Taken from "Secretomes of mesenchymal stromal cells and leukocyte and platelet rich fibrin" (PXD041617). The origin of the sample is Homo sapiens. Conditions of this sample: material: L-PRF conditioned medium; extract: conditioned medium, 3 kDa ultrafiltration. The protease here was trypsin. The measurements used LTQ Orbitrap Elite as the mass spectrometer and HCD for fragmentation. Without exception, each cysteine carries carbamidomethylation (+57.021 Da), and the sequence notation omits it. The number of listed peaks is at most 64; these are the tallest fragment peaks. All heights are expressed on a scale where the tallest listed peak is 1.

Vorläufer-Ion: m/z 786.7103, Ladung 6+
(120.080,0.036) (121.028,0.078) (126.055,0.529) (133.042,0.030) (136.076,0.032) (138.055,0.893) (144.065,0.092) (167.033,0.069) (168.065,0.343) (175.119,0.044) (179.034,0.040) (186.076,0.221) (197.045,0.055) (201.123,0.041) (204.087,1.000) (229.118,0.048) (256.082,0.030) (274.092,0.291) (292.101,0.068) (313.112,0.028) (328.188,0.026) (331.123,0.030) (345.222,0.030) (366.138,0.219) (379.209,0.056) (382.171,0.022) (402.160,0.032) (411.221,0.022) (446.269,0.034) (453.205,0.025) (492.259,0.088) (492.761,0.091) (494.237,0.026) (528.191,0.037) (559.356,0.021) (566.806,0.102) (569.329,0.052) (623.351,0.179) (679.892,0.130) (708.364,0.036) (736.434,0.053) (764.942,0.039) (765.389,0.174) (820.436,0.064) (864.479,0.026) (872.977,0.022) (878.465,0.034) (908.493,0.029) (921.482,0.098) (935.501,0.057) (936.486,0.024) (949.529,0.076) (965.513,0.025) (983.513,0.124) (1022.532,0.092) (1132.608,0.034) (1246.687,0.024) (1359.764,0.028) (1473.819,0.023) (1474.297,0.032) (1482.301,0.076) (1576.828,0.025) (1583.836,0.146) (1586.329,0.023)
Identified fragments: 175.119 -> y1, 345.222 -> y3, 446.269 -> y4, 559.356 -> y5, 820.436 -> y7, 921.482 -> y8, 201.123 -> b2, 1132.608 -> b10, 566.806 -> b10 2+, 623.351 -> b11 2+, 679.892 -> b12 2+, 736.434 -> b13 2+, 764.942 -> b14 2+, 872.977 -> b16 2+, 908.493 -> b17 2+, 965.513 -> b18 2+, 864.479 -> b16-NH3 2+, 138.055 -> HexNAc fragment, 144.065 -> HexNAc fragment, 168.065 -> HexNAc-2H2O, 186.076 -> HexNAc-H2O, 204.087 -> HexNAc, 274.092 -> NeuAc-H2O, 292.101 -> NeuAc, 366.138 -> HexHexNAc, 528.191 -> Hex2HexNAc, 1482.301 -> Y0 2+, 1583.836 -> Y1 2+, 229.118 -> internal DL, 402.160 -> internal SEAN, 411.221 -> internal PALE, 133.042 -> C(cam) immonium
Leading candidate: LSLHRPALEDLLLGSEAN[+1751.6242]LTCTLTGLR
Estimated confidence: probable
Modified residues: an N-glycan of composition HexNAc4Hex4NeuAc1 on N18; Precursor mass error: +0.6 ppm; Cleavages seen: 15 of 26; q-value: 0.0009; Neutral mass: 4714.218 Da